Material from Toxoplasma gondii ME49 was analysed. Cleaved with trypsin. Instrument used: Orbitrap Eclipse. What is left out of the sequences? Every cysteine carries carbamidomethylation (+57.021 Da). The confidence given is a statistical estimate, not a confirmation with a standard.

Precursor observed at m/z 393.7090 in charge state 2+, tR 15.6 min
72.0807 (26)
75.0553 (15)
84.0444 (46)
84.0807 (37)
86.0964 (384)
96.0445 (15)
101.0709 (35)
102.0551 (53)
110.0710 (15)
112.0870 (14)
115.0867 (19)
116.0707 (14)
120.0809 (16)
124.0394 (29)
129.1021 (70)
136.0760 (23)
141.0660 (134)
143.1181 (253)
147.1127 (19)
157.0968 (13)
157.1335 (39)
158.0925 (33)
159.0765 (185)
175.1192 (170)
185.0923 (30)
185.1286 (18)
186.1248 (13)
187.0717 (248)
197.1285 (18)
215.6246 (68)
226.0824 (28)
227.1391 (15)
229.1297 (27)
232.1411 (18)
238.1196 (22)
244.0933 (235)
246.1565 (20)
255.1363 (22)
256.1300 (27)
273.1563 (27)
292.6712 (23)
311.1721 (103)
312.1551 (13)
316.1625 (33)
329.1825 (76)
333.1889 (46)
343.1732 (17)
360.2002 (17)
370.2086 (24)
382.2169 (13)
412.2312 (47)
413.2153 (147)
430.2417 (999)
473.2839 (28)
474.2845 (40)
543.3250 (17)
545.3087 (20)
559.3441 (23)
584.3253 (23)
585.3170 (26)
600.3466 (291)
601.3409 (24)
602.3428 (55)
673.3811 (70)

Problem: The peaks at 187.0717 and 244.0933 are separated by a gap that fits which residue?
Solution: The match is glycine (G): gap 57.0216, residue mass 57.0215.

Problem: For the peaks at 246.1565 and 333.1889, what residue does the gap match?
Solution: Peak-to-peak difference 87.0324; matches serine (S), residue mass 87.0320.

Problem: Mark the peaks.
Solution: 175.1192 (y1 +R), 246.1565 (y2 +A), 333.1889 (y3 +S), 430.2417 (y4 +P), 215.6246 (y4²⁺), 543.3250 (y5 +I), 600.3466 (y6 +G), 187.0717 (b2 +GE), 244.0933 (b3 +G), 158.0925 (y1-NH3), 229.1297 (y2-NH3), 316.1625 (y3-NH3), 412.2312 (y4-H2O), 413.2153 (y4-NH3), 226.0824 (b3-H2O), 159.0765 (a2), 157.0968 (internal PS-CO), 185.0923 (internal PS), 238.1196 (internal PSA-H2O), 256.1300 (internal PSA), 84.0444 (E-H2O immonium), 86.0964 (L/I immonium), 102.0551 (E immonium), 112.0870 (R-NH3 immonium)

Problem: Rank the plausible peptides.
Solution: GEGIPSAR
Est. probability: 0.99